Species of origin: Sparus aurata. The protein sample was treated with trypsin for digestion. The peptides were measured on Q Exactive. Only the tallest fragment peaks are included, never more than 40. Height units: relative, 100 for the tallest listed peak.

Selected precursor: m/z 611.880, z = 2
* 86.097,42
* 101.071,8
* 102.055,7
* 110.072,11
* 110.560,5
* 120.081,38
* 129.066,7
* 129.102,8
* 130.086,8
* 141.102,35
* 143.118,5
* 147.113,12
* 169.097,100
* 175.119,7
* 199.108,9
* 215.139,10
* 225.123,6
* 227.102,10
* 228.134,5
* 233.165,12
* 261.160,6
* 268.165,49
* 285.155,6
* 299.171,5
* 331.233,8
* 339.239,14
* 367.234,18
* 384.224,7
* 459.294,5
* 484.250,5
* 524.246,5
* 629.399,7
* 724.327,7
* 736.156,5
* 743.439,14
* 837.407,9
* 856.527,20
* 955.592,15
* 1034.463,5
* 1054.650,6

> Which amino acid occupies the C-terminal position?
Lysine, K.

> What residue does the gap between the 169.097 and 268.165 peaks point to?
The residue matching the gap of 99.068 is valine (V), residue mass 99.068.

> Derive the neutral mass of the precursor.
1221.745 Da, which is the difference m/z − 1.00728 multiplied by 2.

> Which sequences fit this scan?
PAVVINGLQALK
Posterior probability: 99%

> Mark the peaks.
imm. L/I (86.097); imm. Q (101.071); y1-18 (129.102); y1-17 (130.086); a2 (141.102); y1 (147.113); b2 (169.097); int(IN) (228.134); b3 (268.165); int(ING) (285.155); int(GLQ) (299.171); y3 (331.233); a4 (339.239); b4 (367.234); int(VING) (384.224); y4 (459.294); y6 (629.399); y7 (743.439); y8 (856.527); y9 (955.592)

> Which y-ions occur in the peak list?
y1, y3, y4, y6, y7, y8 and y9.

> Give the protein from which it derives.
Cytochrome P450, family 2, subfamily X, polypeptide 9 (LOC115586055, A0A671VMC7), residues 72 to 83.

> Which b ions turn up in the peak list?
b2, b3 and b4.

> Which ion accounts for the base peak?
It is b2 at m/z 169.097: the first 2 residues (PA), charge 1+.